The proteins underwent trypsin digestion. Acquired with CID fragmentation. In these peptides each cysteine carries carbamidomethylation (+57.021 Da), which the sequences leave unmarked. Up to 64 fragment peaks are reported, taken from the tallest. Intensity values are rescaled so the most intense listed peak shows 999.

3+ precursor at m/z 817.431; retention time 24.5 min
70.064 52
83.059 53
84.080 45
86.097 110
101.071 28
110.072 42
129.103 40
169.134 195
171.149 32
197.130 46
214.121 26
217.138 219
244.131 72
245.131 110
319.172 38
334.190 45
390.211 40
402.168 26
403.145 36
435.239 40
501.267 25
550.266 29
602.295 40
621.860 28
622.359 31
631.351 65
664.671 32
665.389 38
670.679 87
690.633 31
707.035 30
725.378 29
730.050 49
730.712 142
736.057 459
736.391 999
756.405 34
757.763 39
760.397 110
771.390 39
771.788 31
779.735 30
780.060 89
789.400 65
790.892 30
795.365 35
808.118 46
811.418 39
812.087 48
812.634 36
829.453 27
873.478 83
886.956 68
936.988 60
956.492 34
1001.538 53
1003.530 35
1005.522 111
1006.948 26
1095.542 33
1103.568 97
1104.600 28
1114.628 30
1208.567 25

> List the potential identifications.
LMPVHTDADIDKIQLEIQAGSR
Probability correct: 0.99

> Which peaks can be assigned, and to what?
70.064 -> imm(P), 84.080 -> imm(K-NH3), 86.097 -> imm(L/I), 101.071 -> imm(Q), 110.072 -> imm(H), 217.138 -> a2, 245.131 -> b2, 319.172 -> y3, 334.190 -> int PVH, 390.211 -> y4, 403.145 -> int TDAD, 501.267 -> y9++, 621.860 -> y11++, 622.359 -> y11++ iso1, 631.351 -> y6, 725.378 -> b13++, 736.057 -> y20+++, 736.391 -> y20+++ iso1, 760.397 -> y7, 779.735 -> y21+++, 789.400 -> b14++, 811.418 -> p-H2O+++, 873.478 -> y8, 936.988 -> y17++, 1001.538 -> y9, 1005.522 -> y18++, 1103.568 -> y20++, 1114.628 -> y10, 1208.567 -> b11